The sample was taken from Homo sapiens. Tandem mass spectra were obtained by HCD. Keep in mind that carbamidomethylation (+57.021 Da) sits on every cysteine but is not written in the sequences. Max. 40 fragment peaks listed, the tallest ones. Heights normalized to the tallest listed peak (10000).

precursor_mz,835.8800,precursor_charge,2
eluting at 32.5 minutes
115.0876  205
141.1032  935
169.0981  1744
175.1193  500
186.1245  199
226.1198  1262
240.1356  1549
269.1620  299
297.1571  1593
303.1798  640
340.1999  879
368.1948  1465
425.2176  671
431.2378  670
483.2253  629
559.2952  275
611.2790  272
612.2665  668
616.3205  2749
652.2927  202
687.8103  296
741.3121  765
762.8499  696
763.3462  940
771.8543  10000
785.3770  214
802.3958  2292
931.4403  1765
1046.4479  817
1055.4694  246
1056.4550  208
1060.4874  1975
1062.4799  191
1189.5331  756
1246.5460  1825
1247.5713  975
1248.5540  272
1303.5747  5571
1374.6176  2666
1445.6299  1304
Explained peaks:
ion	m/z
y14 2+	771.8543
y11	1303.5747
y5	616.3205
y12	1374.6176
y6	802.3958
y8	1060.4874
y10	1246.5460
y7	931.4403
internal AP	169.0981
b4	297.1571
internal APA	240.1356
b5	368.1948
y13	1445.6299
b3	226.1198
y14-NH3 2+	763.3462
internal AP-CO	141.1032
a5	340.1999
y9	1189.5331
y14-H2O 2+	762.8499
b6	425.2176
y3	431.2378
y2	303.1798
internal PAAGGE	483.2253
y1	175.1193
a4	269.1620
y12 2+	687.8103
y4	559.2952
b8	611.2790
y6-NH3	785.3770
y11 2+	652.2927
Best match: GAPAAGGEEEWGQQQR
Match confidence: 0.90
Modified residues: none | Formula: C69H103N23O26 | Monoisotopic mass: 1669.7445 Da | Mass error: +0.6 ppm | Matched intensity: 91% | Cleavages seen: 14 of 15 | Measured neutral mass: 1669.745 Da | Residues whose order the peaks leave open: G1-A2